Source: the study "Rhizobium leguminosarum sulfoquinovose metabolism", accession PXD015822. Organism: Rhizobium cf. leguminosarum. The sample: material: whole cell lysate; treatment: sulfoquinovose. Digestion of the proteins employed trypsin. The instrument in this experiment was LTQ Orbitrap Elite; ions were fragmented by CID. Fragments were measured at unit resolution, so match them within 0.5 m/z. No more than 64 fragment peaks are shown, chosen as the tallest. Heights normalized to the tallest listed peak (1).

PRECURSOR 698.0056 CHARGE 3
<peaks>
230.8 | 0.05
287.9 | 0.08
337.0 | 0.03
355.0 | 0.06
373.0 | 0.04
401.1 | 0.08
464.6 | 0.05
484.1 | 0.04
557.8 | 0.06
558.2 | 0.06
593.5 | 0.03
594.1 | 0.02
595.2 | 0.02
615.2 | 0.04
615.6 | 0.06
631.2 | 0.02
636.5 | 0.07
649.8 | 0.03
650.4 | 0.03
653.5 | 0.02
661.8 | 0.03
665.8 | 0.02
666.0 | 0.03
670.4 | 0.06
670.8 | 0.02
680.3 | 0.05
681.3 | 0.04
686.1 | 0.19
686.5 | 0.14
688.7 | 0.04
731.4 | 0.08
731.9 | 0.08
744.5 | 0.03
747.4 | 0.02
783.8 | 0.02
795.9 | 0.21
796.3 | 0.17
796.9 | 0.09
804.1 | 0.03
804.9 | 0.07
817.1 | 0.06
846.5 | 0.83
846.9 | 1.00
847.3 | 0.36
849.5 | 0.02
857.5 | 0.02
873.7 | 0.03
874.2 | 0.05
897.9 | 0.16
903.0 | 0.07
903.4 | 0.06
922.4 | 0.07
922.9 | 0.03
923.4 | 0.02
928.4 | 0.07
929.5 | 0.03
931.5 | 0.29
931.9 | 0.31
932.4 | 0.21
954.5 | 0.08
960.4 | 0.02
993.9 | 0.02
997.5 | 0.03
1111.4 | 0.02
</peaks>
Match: DDGLTEYIAWPLEHTFGK, very high, 99%
Mods: none | Molecular formula: C97H138N22O30 | Error: +0.0 ppm | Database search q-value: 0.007 | Residues whose order the peaks leave open: I8-A9, P11-K18
Matched peaks: 928.4 y8; 557.8 y9(2+) +W; 649.8 y11(2+) +IA; 731.4 y12(2+) +Y; 795.9 y13(2+) +E; 846.9 y14(2+) +T; 903.0 y15(2+) +L; 931.9 y16(2+) +G; 287.9 b3 +DDG; 401.1 b4 +L; 631.2 b6 +TE; 484.1 b5-18; 929.5 y8+i